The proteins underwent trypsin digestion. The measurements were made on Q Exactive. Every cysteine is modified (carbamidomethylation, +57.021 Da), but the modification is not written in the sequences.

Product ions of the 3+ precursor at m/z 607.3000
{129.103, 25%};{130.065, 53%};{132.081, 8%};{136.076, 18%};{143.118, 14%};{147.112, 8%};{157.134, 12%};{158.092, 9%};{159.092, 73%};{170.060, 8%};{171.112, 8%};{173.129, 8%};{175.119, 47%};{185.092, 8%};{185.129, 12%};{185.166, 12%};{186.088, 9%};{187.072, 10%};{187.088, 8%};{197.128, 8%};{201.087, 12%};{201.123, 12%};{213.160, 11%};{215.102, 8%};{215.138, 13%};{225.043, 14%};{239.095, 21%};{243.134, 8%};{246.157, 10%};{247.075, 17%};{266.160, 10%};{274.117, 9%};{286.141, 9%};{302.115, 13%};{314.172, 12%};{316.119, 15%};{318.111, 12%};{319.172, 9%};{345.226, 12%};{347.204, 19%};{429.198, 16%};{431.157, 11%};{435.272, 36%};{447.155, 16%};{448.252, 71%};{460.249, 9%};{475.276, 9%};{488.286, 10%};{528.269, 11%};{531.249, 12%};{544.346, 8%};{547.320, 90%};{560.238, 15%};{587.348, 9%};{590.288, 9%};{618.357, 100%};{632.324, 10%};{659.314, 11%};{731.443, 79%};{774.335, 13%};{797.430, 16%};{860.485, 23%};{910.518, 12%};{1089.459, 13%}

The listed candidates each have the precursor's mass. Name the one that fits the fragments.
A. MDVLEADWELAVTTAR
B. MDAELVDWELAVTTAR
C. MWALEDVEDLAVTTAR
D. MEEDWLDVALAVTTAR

MDAELVDWELAVTTAR, option B. Matched b and y ions by option: 12 for A, 15 for B, 8 for C and 8 for D.

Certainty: 0.99
Marked peaks: y1 at 175.119 | y2 at 246.157 | y3 at 347.204 | y4 at 448.252 | y5 at 547.320 | y6 at 618.357 | y7 at 731.443 | y8 at 860.485 | b2 at 247.075 | b3 at 318.111 | b4 at 447.155 | b5 at 560.238 | b6 at 659.314 | b7 at 774.335 | b9 at 1089.459 | y1-NH3 at 158.092 | internal AV-CO at 143.118 | internal LA-CO at 157.134 | internal AV at 171.112 | internal VT-CO at 173.129 | internal LA at 185.129 | internal LV-CO at 185.166 | internal DA at 187.072 | internal AE at 201.087 | internal VT at 201.123 | internal LV at 213.160 | internal VD at 215.102 | internal EL-CO at 215.138 | internal EL at 243.134 | internal DW-CO at 274.117 | internal DW at 302.115 | internal AEL at 314.172 | internal DAEL at 429.198 | internal DWE at 431.157 | immonium W at 159.092